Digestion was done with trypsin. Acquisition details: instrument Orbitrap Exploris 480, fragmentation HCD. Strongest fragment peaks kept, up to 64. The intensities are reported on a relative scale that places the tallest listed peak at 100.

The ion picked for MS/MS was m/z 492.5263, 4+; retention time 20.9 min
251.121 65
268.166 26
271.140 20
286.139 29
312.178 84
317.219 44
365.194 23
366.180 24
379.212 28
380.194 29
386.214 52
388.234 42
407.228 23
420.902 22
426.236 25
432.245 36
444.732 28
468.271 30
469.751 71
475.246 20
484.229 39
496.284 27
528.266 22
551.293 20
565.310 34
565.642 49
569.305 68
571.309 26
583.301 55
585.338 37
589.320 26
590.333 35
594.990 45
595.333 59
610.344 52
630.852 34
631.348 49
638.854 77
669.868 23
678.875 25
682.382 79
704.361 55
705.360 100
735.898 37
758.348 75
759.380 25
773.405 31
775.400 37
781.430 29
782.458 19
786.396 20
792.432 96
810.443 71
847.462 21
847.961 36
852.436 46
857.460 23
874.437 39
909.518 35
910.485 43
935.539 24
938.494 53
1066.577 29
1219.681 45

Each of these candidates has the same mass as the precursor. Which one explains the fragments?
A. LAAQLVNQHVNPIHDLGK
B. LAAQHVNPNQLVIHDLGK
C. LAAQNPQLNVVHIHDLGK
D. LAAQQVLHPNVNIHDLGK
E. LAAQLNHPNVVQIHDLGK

E, which is LAAQLNHPNVVQIHDLGK. Matched b and y ions per candidate: 9 for A, 7 for B, 7 for C, 8 for D and 14 for E.

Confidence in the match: 99%
Ions assigned:
271.14,int AAQ
286.14,int DLG
317.22,y3
365.19,int LNH
407.23,y11^3
432.25,y4
496.28,y9-NH3^2
551.29,y5-H2O
569.31,y5
571.31,y15^3
594.99,y16^3
610.34,y11^2
669.87,y12-H2O^2
678.88,y12^2
682.38,y6
735.90,y13^2
792.43,y14^2
810.44,y7
847.46,y15-H2O^2
847.96,y15-NH3^2
909.52,y8
1219.68,y11